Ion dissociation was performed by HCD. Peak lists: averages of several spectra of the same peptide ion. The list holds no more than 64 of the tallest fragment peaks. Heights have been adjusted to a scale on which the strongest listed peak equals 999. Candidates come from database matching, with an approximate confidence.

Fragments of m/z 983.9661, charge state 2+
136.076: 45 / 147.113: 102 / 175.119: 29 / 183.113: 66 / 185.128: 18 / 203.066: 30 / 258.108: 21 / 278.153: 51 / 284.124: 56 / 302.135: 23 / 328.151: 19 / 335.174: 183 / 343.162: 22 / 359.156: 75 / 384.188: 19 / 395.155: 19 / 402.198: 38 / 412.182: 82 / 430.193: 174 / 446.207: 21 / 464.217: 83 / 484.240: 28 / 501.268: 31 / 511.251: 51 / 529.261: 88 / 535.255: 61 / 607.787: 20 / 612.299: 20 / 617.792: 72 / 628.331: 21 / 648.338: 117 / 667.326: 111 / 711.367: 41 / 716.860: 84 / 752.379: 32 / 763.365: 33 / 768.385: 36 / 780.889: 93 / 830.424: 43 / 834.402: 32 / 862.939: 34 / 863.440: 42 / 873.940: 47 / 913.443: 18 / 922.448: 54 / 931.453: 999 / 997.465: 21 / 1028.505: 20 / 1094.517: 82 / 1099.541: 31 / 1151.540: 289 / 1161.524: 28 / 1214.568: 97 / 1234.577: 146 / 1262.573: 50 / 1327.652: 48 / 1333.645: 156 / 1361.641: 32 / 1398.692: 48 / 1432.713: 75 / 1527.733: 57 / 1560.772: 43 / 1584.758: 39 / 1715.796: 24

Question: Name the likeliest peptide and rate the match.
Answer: DSVGAVVM[+57.0215]GPYADLAEGMK
ID confidence: confident

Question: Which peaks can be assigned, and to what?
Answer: {"147.113": "y1+ +K", "278.153": "y2+ +M", "335.174": "y3+ +G", "464.217": "y4+ +E", "535.255": "y5+ +A", "648.338": "y6+ +L", "763.365": "y7+ +D", "834.402": "y8+ +A", "997.465": "y9+ +Y", "1094.517": "y10+ +P", "1151.540": "y11+ +G", "203.066": "b2+ +DS", "302.135": "b3+ +V", "359.156": "b4+ +G", "430.193": "b5+ +A", "529.261": "b6+ +V", "628.331": "b7+ +V", "446.207": "y4-H2O+", "284.124": "b3-H2O+", "412.182": "b5-H2O+", "511.251": "b6-H2O+", "402.198": "a5+", "501.268": "a6+", "258.108": "internal-AEG", "136.076": "Imm-Y"}

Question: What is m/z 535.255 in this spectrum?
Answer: m/z 535.255 is y5+: the last 5 residues (AEGMK), charge 1+.

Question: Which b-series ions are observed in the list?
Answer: b2, b3, b4, b5, b6 and b7.

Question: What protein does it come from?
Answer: ATP synthase subunit alpha (atpA, P0ABB0), residues 69 to 87.

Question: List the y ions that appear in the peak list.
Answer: y1, y2, y3, y4, y5, y6, y7, y8, y9, y10 and y11.